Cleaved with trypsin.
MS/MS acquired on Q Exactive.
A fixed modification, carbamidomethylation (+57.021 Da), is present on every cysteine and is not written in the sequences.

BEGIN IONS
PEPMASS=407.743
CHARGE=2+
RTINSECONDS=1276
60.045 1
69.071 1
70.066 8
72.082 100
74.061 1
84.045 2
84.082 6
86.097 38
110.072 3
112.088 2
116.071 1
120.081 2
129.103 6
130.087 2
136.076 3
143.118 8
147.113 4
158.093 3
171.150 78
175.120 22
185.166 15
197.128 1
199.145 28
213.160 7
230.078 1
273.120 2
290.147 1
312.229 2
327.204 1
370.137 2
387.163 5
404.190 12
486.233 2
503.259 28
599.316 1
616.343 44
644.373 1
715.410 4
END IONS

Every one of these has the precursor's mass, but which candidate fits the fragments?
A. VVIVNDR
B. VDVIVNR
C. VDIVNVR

Answer: A
Counting the matched b and y ions gives 8 for A, 2 for B and 2 for C.

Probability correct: 99%
Marked peaks: imm. V at 72.082, a2+ at 171.150, y5+ at 616.343, imm. L/I at 86.097, b2+ at 199.145, y4+ at 503.259, y1+ at 175.120, VI-CO internal at 185.166, y3+ at 404.190, VI internal at 213.160, y3-NH3+ at 387.163, y6+ at 715.410, y1-NH3+ at 158.093, y2-NH3+ at 273.120, b3+ at 312.229, imm. R-NH3 at 112.088, y4-NH3+ at 486.233, ND internal at 230.078, y5-NH3+ at 599.316, IVN internal at 327.204, y2+ at 290.147